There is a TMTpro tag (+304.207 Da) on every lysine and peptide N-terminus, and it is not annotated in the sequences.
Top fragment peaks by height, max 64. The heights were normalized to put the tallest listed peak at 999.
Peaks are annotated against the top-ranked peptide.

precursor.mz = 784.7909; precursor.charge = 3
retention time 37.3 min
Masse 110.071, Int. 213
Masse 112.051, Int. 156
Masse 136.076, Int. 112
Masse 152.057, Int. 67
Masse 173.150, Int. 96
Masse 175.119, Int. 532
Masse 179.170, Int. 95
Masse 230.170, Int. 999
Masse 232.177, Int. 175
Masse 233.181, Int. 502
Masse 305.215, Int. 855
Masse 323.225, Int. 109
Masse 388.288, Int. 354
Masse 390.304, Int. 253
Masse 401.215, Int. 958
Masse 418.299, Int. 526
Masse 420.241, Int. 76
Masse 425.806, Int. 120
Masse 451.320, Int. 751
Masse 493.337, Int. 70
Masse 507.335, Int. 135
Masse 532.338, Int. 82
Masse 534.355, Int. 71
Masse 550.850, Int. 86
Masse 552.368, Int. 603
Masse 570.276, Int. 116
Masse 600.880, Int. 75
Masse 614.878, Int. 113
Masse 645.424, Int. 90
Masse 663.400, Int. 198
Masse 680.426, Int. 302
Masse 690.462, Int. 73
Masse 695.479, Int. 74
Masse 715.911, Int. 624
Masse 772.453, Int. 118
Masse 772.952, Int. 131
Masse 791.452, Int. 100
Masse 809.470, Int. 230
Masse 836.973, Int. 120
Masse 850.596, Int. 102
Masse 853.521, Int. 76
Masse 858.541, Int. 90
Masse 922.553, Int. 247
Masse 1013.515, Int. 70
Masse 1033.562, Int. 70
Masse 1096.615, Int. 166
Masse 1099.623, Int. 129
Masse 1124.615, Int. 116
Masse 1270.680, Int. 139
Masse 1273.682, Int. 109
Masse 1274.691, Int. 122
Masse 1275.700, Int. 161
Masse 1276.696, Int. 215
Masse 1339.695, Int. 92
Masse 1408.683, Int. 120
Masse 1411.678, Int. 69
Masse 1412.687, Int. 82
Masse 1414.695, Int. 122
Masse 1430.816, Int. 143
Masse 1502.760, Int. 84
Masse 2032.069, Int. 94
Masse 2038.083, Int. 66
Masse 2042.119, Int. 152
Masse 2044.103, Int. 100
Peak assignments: immonium Y (136.076); whole tag (305.215); a1 (390.304); b1 (418.299); b2²⁺ (425.806); y1 (451.320); b3²⁺ (507.335); y2-H2O (534.355); b4²⁺ (550.850); y2 (552.368); b5²⁺ (614.878); y3-NH3 (663.400); y3 (680.426); b7²⁺ (715.911); b8²⁺ (772.453); b8²⁺ isotope (772.952); y4-H2O (791.452); y4 (809.470); b9²⁺ (836.973); b2 (850.596); y5 (922.553); y7 (1124.615); y9 (1339.695); b7 (1430.816); y10 (1502.760)
Best hit: LKYSQSDLEQTK
Assignment confidence: 0.99
PTMs: only the fixed ones | Formula: C86[13C]21H177N19[15N]6O32 | Monoisotopic mass: 2351.3518 Da | Error: -0.4 ppm | Share of listed intensity explained: 47% | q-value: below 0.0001 | Protein: Structural maintenance of chromosomes protein 1A (SMC1A, Q14683) | Position in protein: 712-723 | Precursor neutral mass: 2351.351 Da | Stretches of unproven order: S6-D7

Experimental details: The origin of the sample is Homo sapiens. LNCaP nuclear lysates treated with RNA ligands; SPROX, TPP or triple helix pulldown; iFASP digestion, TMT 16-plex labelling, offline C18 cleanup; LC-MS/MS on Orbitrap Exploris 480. Conditions of this sample: strain: LNCaP; material: nuclear lysate. For digestion, trypsin was used. The instrument in this experiment was Orbitrap Exploris 480; ions were fragmented by HCD.